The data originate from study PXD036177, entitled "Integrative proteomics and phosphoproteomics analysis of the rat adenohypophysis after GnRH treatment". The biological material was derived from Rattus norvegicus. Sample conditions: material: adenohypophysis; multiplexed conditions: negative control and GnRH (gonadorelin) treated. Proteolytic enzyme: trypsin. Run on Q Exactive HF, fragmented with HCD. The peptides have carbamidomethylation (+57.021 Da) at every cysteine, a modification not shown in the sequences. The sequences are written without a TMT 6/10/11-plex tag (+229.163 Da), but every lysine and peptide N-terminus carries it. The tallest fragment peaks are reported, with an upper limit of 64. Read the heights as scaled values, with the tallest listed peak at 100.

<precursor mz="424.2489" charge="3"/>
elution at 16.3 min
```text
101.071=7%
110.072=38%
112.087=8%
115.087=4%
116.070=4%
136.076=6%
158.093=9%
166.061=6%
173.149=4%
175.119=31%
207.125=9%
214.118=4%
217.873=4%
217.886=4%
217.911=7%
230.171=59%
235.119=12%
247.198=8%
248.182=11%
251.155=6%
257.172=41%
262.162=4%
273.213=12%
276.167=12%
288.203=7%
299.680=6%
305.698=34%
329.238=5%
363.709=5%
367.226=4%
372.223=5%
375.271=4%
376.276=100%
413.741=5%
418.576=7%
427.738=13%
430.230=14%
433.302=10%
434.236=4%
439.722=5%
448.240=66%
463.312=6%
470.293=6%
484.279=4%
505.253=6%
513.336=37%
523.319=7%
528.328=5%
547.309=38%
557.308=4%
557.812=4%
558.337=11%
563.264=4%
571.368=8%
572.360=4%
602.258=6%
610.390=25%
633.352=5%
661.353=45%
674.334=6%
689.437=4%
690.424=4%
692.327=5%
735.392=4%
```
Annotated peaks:
mz,ion
376.276,y1
513.336,y2
257.172,y2 2+
610.390,y3
305.698,y3 2+
329.238,b1
661.353,b4
448.240,b6 2+
439.722,b6-NH3 2+
418.576,precursor-NH3 3+
207.125,int PH-CO
235.119,int PH
101.071,Imm-Q
110.072,Imm-H
230.171,intact tag
Possible peptides:
1) VGQM(+15.99)PHK	0.55
Observed mass: 1269.725 Da